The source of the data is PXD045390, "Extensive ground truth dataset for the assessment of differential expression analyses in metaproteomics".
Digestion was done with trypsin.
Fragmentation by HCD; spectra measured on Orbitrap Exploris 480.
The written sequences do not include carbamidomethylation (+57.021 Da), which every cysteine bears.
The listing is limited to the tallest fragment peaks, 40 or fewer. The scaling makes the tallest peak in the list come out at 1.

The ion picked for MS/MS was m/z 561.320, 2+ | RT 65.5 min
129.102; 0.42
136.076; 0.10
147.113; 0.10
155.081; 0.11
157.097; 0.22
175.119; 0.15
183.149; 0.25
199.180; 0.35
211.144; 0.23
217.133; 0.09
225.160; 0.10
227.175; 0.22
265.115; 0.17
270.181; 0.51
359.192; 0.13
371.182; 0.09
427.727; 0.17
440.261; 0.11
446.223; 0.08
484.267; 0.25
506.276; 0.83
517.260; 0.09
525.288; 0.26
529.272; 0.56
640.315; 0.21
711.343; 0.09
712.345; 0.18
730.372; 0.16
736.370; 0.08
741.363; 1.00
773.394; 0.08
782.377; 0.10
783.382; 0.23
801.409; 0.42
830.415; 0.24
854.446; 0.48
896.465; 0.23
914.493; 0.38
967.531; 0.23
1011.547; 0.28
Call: LIIAGGTAYSR, probability 0.60; LLLQHGTPDK, probability 0.10
Labelled peaks under the best match: 175.119 (y1); 711.343 (y7); 782.377 (y8); 227.175 (b2); 199.180 (a2); 136.076 (immonium Y)